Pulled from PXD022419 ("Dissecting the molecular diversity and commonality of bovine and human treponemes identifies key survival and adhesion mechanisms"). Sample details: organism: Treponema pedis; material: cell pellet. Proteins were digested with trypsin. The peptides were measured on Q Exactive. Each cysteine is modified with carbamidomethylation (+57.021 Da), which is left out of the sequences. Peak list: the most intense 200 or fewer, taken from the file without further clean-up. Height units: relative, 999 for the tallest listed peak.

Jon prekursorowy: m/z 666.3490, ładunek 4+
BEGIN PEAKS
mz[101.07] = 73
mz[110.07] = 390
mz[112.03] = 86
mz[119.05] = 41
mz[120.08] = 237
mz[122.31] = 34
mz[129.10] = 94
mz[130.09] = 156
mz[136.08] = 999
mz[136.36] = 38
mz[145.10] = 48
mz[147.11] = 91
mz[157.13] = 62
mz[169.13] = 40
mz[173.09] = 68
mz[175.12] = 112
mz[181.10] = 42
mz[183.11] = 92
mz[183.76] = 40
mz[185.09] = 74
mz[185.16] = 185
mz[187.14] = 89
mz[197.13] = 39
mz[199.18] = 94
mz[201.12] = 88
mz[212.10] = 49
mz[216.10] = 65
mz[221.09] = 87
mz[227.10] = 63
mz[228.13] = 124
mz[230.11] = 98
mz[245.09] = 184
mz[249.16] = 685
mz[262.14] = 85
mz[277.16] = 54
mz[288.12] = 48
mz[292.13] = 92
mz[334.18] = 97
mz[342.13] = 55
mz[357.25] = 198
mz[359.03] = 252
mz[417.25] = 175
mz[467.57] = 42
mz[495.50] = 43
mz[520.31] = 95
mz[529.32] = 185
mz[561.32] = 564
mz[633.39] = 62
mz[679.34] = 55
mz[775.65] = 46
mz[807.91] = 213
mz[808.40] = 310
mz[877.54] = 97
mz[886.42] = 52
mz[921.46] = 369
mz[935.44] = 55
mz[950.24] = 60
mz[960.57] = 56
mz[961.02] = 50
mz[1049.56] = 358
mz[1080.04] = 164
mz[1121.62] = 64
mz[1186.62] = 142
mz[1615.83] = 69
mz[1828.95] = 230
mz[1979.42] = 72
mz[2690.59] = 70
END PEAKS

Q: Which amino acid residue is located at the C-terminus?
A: Arginine (R)

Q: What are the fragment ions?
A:
* 175.12 = y1 +R
* 417.25 = y3 +IE
* 679.34 = y5 +FD
* 808.40 = y6 +E
* 921.46 = y7 +L
* 1049.56 = y8 +K
* 1186.62 = y9 +H
* 807.91 = y13(2+)
* 1828.95 = y15 +TI
* 1080.04 = y18(2+) +TTQ
* 277.16 = b2 +LY
* 334.18 = b3 +G
* 249.16 = a2
* 183.11 = internal VT-H2O
* 201.12 = internal VT
* 212.10 = internal TQ-H2O
* 221.09 = internal YG
* 228.13 = internal GAV
* 230.11 = internal TQ
* 292.13 = internal YGA
* 101.07 = imm(Q)
* 110.07 = imm(H)
* 120.08 = imm(F)
* 136.08 = imm(Y)

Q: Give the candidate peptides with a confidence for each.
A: LYGAVTTQTIADELHKLEFDIER
P(correct): 0.99

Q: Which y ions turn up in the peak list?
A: y1, y3, y5, y6, y7, y8, y9, y13, y15 and y18.

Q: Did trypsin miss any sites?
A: The missed-cleavage count is 1, with no cut after K16.

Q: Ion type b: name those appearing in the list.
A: b2 and b3.

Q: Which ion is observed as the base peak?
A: The peak at m/z 136.08 is the ion imm(Y), which here means the immonium ion of tyrosine.